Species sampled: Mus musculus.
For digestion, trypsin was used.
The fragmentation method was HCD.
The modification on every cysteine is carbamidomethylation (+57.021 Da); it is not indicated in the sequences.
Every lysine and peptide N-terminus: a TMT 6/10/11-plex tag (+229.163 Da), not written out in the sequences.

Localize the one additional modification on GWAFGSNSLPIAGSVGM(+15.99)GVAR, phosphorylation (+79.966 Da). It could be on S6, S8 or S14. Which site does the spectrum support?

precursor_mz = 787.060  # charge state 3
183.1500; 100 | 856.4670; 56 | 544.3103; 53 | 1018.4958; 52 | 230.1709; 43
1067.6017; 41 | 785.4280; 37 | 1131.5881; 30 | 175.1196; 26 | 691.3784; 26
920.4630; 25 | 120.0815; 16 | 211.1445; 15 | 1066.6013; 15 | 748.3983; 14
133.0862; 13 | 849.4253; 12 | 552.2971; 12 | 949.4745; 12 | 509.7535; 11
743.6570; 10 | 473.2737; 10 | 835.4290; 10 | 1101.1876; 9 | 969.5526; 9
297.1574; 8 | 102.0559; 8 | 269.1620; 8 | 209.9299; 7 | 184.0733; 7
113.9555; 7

The evidence from b6 at 835.4290 and b7 at 949.4745 fits S8 and not S6. Checked against y9 at 849.4253 and y10 at 920.4630: S8 fits, no fit for S14. The peptide is GWAFGSNS(+79.97)LPIAGSVGM(+15.99)GVAR; the site is S8.

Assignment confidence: 0.95
Fragment matches:
| m/z | ion |
|---|---|
| 175.1196 | y1 |
| 849.4253 | y9 |
| 920.4630 | y10 |
| 473.2737 | b2 |
| 544.3103 | b3 |
| 691.3784 | b4 |
| 748.3983 | b5 |
| 835.4290 | b6 |
| 949.4745 | b7 |
| 785.4280 | y9-CH4SO |
| 856.4670 | y10-CH4SO |
| 969.5526 | y11-CH4SO |
| 1066.6013 | y12-CH4SO |
| 1018.4958 | b8-H3PO4 |
| 1131.5881 | b9-H3PO4 |
| 183.1500 | int(LP-CO) |
| 211.1445 | int(LP) |
| 120.0815 | Imm-F |
| 230.1709 | cleaved tag |